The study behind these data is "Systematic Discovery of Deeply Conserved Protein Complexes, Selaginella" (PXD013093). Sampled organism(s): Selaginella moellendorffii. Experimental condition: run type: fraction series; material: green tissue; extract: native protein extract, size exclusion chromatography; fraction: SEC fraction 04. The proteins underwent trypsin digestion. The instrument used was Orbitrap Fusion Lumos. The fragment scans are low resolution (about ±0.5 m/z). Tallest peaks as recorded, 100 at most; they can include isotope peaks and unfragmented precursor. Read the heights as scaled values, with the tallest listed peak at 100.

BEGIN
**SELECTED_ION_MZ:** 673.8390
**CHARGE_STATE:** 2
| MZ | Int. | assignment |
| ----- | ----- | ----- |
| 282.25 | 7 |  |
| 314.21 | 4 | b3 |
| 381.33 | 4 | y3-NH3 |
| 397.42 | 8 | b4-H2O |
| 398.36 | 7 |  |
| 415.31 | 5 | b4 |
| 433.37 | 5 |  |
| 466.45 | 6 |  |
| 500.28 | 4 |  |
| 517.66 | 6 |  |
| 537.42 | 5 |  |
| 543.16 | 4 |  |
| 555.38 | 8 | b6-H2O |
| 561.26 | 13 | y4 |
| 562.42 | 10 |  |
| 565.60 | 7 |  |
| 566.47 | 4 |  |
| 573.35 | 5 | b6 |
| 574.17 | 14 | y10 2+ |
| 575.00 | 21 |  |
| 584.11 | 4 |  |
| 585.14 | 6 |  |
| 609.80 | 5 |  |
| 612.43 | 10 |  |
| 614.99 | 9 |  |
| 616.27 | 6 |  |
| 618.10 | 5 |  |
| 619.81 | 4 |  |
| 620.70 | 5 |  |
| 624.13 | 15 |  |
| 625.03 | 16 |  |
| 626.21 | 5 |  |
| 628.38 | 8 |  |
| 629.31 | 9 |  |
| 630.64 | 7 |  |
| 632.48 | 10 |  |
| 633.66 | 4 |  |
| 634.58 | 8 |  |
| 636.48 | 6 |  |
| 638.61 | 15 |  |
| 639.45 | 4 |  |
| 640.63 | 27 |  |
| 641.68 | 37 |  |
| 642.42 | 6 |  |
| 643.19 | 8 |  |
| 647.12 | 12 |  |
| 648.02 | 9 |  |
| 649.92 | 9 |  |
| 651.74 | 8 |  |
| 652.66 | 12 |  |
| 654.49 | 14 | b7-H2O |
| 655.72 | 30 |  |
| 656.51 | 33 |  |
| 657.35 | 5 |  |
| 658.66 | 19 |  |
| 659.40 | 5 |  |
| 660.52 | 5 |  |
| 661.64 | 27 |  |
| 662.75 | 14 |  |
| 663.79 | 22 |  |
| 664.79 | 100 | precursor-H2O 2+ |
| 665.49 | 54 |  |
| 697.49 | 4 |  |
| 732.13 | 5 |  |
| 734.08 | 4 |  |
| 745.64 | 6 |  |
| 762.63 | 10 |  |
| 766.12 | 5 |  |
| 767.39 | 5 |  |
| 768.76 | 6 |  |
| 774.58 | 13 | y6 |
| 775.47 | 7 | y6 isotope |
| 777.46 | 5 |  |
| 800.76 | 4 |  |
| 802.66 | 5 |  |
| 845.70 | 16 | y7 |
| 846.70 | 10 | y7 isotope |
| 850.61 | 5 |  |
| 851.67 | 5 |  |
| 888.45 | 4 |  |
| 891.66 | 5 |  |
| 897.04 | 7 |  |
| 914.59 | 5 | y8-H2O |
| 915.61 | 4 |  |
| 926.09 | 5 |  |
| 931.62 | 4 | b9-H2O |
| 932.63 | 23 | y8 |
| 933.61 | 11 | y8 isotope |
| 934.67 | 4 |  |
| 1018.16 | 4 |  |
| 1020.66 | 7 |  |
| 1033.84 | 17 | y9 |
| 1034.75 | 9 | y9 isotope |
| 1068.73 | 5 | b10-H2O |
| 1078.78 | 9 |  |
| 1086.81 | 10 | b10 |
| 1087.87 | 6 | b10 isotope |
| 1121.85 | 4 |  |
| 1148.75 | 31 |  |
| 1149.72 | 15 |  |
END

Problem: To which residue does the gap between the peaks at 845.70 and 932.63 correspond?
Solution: Here the gap is 86.93, a match for serine (S) with its residue mass of 87.03.

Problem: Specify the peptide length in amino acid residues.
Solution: Residue count: 12.

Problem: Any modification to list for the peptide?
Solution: No, none to report.

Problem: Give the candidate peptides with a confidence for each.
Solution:
- EALTSAVNYHNK (secure)